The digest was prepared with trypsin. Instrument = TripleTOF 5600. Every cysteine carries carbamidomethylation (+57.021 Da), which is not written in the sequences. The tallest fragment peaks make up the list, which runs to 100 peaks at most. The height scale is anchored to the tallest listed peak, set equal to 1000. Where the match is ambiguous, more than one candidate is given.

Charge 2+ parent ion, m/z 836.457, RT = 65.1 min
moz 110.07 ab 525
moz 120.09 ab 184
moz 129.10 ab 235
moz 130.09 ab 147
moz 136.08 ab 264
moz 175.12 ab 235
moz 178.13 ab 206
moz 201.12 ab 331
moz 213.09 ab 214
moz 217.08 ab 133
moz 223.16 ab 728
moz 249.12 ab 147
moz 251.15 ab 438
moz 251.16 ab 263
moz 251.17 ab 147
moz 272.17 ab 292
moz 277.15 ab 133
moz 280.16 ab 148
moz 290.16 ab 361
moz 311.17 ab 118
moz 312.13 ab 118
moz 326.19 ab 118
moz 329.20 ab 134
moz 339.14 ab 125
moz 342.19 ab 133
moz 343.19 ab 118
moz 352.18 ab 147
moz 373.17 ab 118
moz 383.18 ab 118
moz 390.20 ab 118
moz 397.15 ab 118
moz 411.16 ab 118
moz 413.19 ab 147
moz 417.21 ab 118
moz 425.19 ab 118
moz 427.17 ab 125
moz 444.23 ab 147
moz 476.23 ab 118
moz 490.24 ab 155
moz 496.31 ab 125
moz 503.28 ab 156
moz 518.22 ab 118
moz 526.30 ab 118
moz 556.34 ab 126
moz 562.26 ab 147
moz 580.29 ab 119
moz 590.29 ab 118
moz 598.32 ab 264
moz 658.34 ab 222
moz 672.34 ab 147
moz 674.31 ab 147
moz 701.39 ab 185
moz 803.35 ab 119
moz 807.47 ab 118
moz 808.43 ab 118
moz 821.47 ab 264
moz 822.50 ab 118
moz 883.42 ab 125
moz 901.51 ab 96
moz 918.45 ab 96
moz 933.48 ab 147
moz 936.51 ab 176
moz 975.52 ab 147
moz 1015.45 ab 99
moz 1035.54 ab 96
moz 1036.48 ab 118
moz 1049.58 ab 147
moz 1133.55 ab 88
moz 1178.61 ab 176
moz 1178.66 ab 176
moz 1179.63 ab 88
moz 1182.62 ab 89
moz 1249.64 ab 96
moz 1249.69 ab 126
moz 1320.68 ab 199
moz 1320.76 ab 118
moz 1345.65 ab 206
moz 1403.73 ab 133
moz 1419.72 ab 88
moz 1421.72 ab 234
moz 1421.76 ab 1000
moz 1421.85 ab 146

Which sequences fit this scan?
1) HITAAEIDTFVSLVR 99%

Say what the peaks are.
175.12  y_1 +R
821.47  y_7
936.51  y_8 +D
1049.58  y_9 +I
1178.66  y_10 +E
1249.69  y_11 +A
1320.68  y_12 +A
1421.76  y_13 +T
251.15  b_2 +HI
556.34  y_5-NH3
1403.73  y_13-H2O
417.21  b_8-H2O^2
223.16  a_2
373.17  TAAE internal
110.07  Imm-H

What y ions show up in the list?
y1, y7, y8, y9, y10, y11, y12 and y13.